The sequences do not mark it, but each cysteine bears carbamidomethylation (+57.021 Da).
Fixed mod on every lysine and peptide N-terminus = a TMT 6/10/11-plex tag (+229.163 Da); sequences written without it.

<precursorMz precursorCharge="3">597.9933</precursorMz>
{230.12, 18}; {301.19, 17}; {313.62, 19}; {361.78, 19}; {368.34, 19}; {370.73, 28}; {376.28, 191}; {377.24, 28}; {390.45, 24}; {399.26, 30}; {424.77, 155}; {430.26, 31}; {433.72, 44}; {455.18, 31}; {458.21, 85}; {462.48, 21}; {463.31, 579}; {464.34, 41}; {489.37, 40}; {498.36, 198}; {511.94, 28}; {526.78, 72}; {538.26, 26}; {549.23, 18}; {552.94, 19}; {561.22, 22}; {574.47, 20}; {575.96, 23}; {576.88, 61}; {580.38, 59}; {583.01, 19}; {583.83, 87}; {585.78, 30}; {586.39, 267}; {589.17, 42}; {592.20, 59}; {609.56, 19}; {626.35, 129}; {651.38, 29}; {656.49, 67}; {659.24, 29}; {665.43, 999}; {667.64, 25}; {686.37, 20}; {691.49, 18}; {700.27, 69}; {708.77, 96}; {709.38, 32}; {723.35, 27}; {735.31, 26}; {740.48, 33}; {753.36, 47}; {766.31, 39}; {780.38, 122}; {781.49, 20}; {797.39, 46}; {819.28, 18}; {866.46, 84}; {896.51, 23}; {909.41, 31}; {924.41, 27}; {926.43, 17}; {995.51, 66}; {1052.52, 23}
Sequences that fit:
#1 NNPPTLEGNYSK 0.99
Backbone bonds with an ion: 8 of 11; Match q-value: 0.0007; Organism: Homo sapiens; Observed mass: 1790.958 Da
Fragment matches: 370.73 -> y4++ | 376.28 -> y1 | 377.24 -> y1 13C | 424.77 -> b6-H2O++ | 430.26 -> a2 | 433.72 -> b6++ | 458.21 -> b2 | 463.31 -> y2 | 464.34 -> y2 13C | 498.36 -> b7++ | 526.78 -> b8++ | 538.26 -> b3-NH3 | 583.83 -> b9++ | 626.35 -> y3 | 665.43 -> b10++ | 708.77 -> b11++ | 723.35 -> y4-NH3 | 740.48 -> y4 | 753.36 -> b5 | 780.38 -> y5-NH3 | 781.49 -> y5-NH3 13C | 797.39 -> y5 | 866.46 -> b6 | 909.41 -> y6-NH3 | 926.43 -> y6 | 995.51 -> b7 | 1052.52 -> b8

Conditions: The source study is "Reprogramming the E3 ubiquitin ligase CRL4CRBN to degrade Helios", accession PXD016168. The sample derives from Homo sapiens. Sample conditions: run type: fraction series; strain: Jurkat; material: cells; health: T-cell acute lymphoblastic leukemia cell line; time: 4 hours; tmt channels: vehicle (DMSO) x3, ALV1 1 µM, ALV2 1 µM; fraction: 6. Enzyme: trypsin. Instrument and fragmentation method: Orbitrap Fusion Lumos, CID. MS2 resolution: low (0.5 m/z tolerance).